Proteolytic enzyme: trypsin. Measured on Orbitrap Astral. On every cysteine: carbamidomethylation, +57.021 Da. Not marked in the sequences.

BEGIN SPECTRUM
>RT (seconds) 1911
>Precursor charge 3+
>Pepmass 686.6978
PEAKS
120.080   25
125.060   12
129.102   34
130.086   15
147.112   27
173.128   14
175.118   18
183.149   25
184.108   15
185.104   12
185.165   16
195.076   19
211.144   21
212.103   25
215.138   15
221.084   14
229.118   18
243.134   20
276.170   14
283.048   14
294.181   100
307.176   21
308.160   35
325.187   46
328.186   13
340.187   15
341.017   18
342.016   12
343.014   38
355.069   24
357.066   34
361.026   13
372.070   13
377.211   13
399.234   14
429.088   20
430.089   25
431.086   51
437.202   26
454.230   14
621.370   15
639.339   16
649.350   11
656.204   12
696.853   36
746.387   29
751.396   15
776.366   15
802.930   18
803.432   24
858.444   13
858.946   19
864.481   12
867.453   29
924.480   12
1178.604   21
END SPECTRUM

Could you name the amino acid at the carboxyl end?
Lysine, written K.

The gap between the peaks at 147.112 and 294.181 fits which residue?
Measured gap 147.069 versus residue mass 147.068: a match to phenylalanine (F).

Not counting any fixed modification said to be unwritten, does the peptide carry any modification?
None to report.

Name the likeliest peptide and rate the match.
{"NPLELVDVADQLKDVDFK": "99%"}

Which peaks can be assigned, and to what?
294.18	y2+
325.19	b3+
696.85	y12++
308.16	b3-NH3+
129.10	y1-H2O+
867.45	y15++
746.39	y13++
147.11	y1+
437.20	b4-NH3+
120.08	F immonium
212.10	b2+
183.15	int(PL-CO)
803.43	y14++ 13C
1178.60	y10+
211.14	int(PL)
307.18	b3-H2O+
243.13	int(LE)
858.95	y15-H2O++ 13C
195.08	b2-NH3+
802.93	y14++
639.34	y11++
340.19	int(PLE)
751.40	y6+
130.09	y1-NH3+
215.14	int(LE-CO)
184.11	a2+
454.23	b4+
276.17	y2-H2O+
328.19	int(LVD)
858.44	y15-H2O++
864.48	y7+
649.35	b6-NH3+